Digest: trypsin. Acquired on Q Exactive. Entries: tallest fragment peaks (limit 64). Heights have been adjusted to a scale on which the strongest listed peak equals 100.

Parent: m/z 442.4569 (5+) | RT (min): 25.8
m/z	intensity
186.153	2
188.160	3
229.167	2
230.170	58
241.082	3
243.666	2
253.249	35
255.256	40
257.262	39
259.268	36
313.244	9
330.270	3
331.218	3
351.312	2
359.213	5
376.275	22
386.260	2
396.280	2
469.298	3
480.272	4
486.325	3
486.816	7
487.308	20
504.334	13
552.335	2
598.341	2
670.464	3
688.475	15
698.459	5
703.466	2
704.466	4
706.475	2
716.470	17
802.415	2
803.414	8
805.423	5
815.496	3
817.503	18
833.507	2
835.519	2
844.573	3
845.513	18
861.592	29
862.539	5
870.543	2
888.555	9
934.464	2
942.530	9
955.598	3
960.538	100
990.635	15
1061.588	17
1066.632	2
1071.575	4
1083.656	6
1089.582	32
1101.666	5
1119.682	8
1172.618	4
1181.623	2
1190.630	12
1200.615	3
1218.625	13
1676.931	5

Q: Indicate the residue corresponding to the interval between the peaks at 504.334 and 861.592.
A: The distance between the peaks is 357.258, which fits the residue mass of lysine (K) with a TMT 6/10/11-plex tag, 357.258.

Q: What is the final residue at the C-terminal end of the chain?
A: Lysine, K.

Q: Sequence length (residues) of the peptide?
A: The peptide has 10 residues.

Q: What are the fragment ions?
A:
| m/z | ion |
|---|---|
| 376.275 | y1 |
| 504.334 | y2 |
| 861.592 | y3 |
| 990.635 | y4 |
| 1119.682 | y5 |
| 359.213 | b1 |
| 716.470 | b2 |
| 845.513 | b3 |
| 960.538 | b4 |
| 1089.582 | b5 |
| 1218.625 | b6 |
| 486.325 | y2-18 |
| 487.308 | y2-17 |
| 844.573 | y3-17 |
| 486.816 | y4-18^2 |
| 1101.666 | y5-18 |
| 698.459 | b2-18 |
| 942.530 | b4-18 |
| 1071.575 | b5-18 |
| 1200.615 | b6-18 |
| 331.218 | a1 |
| 688.475 | a2 |
| 1061.588 | a5 |
| 1190.630 | a6 |
| 230.170 | tag ion |

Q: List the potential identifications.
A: (tmt)-EK(tmt)EDEEEK(tmt)QK(tmt) (0.99)

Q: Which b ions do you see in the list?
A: b1, b2, b3, b4, b5 and b6.

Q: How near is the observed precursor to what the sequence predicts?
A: The calculated m/z equals 442.4564; accordingly, the error equals +1.1 ppm.

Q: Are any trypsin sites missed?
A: Yes: after K2 and K8 (2 in all).

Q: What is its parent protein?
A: Convicilin (CVCB, P13919, Pisum sativum), residues 113 to 122 (shared; other genes: 2).